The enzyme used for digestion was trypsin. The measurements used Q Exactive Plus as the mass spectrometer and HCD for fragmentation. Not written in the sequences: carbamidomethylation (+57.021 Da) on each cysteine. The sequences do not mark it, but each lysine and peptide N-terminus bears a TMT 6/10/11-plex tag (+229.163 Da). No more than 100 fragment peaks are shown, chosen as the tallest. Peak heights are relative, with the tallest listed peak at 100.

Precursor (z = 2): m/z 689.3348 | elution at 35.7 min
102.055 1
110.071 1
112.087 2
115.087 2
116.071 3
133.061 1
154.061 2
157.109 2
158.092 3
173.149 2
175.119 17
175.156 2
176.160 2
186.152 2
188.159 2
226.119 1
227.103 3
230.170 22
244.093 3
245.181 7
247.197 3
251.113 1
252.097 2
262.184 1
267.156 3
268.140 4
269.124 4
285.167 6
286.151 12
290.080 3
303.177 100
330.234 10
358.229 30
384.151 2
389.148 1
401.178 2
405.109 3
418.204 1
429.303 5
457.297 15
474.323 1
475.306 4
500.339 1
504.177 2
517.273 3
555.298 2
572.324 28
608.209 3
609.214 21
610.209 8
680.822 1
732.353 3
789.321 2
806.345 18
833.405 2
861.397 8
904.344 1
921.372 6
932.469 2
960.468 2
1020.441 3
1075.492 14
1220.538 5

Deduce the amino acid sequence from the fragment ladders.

A precursor at m/z 689.3348 with charge 2+ means a neutral mass of 1376.655 Da.

y series read C-terminus first; origin at water plus a proton (19.018):
y1 175.119: +156.101 = R
y2 303.177: +128.058 = Q
y3 418.204: +115.027 = D
y4 517.273: +99.069 = V
y6 806.345: +289.072 = maybe C(+57.02) + E; order not shown
y7 921.372: +115.027 = maybe D
y8 1020.441: +99.069 = V
From the end of the y ladder to the whole peptide (MH+): 357.22 = Q with the terminal +229.16

We read the b series from the N-terminus, starting from a proton (1.007):
b1 358.229: +357.222 = Q with the terminal +229.16
b2 457.297: +99.068 = V
b3 572.324: +115.027 = maybe D
b4 732.353: +160.029 = C(+57.02)
b5 861.397: +129.044 = E
b6 960.468: +99.071 = V
b7 1075.492: +115.024 = D
Beyond the last b ion, up to the whole peptide (MH+, less water): 284.16 = maybe Q + R; order not shown

What the steps support is QV[gap 115.027]CEVDQR; they leave the rest open.

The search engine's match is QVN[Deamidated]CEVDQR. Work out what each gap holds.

N[Deamidated] weighs 115.027, for the gap of 115.027.
The peptide's calculated mass is 1376.656 Da.

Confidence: 0.99
Annotation:
175.119,y1+
303.177,y2+
418.204,y3+
517.273,y4+
806.345,y6+
921.372,y7+
1020.441,y8+
358.229,b1+
457.297,b2+
572.324,b3+
732.353,b4+
861.397,b5+
960.468,b6+
1075.492,b7+
157.109,y1-H2O+
158.092,y1-NH3+
285.167,y2-H2O+
286.151,y2-NH3+
401.178,y3-NH3+
789.321,y6-NH3+
904.344,y7-NH3+
555.298,b3-NH3+
330.234,a1+
429.303,a2+
833.405,a5+
932.469,a6+
680.822,prec-NH3++
244.093,internal DQ
290.080,internal CE
389.148,internal CEV
405.109,internal N[Deamidated]CE
504.177,internal VN[Deamidated]CE
102.055,immonium E
112.087,immonium R-NH3
230.170,intact tag